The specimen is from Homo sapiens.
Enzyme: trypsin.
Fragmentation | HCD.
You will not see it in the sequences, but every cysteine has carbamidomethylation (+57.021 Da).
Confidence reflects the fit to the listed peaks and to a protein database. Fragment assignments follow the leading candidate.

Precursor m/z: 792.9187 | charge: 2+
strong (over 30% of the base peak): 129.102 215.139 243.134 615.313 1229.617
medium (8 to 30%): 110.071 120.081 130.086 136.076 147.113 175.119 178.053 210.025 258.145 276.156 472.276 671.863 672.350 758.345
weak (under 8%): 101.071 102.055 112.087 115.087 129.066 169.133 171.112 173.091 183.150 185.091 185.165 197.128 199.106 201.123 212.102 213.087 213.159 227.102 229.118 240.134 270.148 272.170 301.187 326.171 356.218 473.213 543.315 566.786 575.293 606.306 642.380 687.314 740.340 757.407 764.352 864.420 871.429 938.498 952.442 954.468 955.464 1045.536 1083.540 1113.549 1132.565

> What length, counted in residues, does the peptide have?
It contains 14 residues.

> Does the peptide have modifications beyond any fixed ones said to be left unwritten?
No modification to report.

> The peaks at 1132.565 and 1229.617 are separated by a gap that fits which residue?
A difference of 97.052 is observed; it matches proline (P), residue mass 97.053.

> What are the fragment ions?
y1 = 147.11; y2 = 276.16; y4 = 472.28; y5 = 543.32; y6 = 642.38; y7 = 757.41; y9 = 1045.54; y10 = 1132.57; y10^2 = 566.79; y11 = 1229.62; y11^2 = 615.31; b2 = 243.13; b3 = 356.22; y1-18 = 129.10; y1-17 = 130.09; y2-18 = 258.15; y11-18^2 = 606.31; a2 = 215.14; int PV-28 = 169.13; int VA = 171.11; int PS = 185.09; int PV = 197.13; int VE-28 = 201.12; int VE = 229.12; int PVE = 326.17; int PSCKDV = 687.31; E immonium = 102.06

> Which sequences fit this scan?
IEIPSCKDVAPVEK
Match confidence: 99%

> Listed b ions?
b2 and b3.

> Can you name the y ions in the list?
y1, y2, y4, y5, y6, y7, y9, y10 and y11.

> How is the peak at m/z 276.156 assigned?
The peak at m/z 276.156 is y2: the last 2 residues (EK), charge 1+.